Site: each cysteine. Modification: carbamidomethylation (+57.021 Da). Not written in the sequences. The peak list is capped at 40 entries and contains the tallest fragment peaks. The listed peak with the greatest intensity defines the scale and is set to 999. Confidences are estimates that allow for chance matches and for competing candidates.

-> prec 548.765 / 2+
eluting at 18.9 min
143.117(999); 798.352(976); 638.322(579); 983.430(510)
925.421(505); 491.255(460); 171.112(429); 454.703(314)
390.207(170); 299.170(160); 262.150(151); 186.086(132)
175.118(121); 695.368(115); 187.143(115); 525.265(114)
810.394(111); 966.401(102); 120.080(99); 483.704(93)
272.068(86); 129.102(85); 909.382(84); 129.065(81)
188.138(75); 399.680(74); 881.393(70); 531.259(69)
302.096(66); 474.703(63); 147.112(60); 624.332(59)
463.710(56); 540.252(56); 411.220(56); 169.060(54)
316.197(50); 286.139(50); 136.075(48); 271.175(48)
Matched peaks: y1+ at 175.12; y2+ at 262.15; y3+ at 390.21; y4+ at 491.26; y5+ at 638.32; y6+ at 798.35; y6++ at 399.68; y7++ at 463.71; y8+ at 983.43; b2+ at 171.11; b3+ at 299.17; y7-NH3+ at 909.38; y7-H2O++ at 454.70; y8-NH3+ at 966.40; y8-NH3++ at 483.70; a2+ at 143.12; a3+ at 271.18; precursor-NH3++ at 540.25; GQ internal at 186.09; immonium F at 120.08
Peptide candidates:
1. LGQCFTQSR - 99%
Share of listed intensity explained: 74%; Cleavages seen: 8 of 8; Stretches of unproven order: none

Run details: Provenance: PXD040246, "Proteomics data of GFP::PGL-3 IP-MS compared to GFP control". Organism: Caenorhabditis elegans. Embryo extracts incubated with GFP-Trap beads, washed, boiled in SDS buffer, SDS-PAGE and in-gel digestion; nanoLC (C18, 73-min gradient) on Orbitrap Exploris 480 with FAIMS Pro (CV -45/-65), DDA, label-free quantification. The protease used was trypsin. The mass spectrometer used was Orbitrap Exploris 480, with HCD as the fragmentation method.